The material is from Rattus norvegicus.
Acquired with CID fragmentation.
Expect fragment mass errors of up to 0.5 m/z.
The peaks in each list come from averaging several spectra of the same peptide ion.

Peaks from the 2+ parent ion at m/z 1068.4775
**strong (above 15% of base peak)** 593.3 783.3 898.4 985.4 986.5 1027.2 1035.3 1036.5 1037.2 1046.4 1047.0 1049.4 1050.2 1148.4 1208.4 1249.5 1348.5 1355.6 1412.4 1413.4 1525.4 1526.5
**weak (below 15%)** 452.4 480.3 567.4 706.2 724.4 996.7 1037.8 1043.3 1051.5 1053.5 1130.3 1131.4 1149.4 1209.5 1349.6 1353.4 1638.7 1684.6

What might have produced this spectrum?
{"GPDDLLLGM[Oxidation]FYDTDDASFK": "99%"}

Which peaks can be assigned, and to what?
452.4  y4
567.4  y5
783.3  y7
898.4  y8
1208.4  y10
1355.6  y11
1412.4  y12
1525.4  y13
1638.7  y14
724.4  b7
1353.4  b12
1684.6  b15
1043.3  y9-H2O
480.3  b5-H2O
593.3  b6-H2O
706.2  b7-H2O
1209.5  y10 isotope
1413.4  y12 isotope
1526.5  y13 isotope

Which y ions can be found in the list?
y4, y5, y7, y8, y10, y11, y12, y13 and y14.

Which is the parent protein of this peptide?
CD302 antigen (Cd302, Q5FVR3), residues 83 to 101.